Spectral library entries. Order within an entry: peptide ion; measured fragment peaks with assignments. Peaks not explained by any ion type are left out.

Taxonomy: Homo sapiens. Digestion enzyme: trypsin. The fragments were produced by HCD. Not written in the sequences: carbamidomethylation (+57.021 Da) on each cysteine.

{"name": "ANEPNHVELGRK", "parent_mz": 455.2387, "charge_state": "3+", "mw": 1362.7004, "ions": [[102.055,16,"E immonium"],[110.071,100,"H immonium"],[129.102,79,"y(1)-H2O"],[130.086,41,"y(1)-NH3"],[147.112,58,"y(1)"],[169.060,33,"b(2)-NH3"],[186.087,43,"b(2)"],[201.123,20,"internal VE-CO"],[229.118,10,"internal VE"],[298.102,11,"b(3)-NH3"],[360.234,11,"y(3)"],[419.748,23,"y(7)++"],[446.204,14,"b(8)++"],[473.318,12,"y(4)"],[476.769,17,"y(8)++"],[516.293,10,"y(9)-H2O++"],[516.774,36,"y(9)-NH3++"],[525.295,79,"y(9)++"],[580.810,51,"y(10)-H2O++"],[589.817,11,"y(10)++"],[602.365,31,"y(5)"],[638.323,20,"y(11)-NH3++"],[646.839,10,"y(11)++"],[701.433,20,"y(6)"],[838.486,10,"y(7)"]]}
Estimated probability: 0.99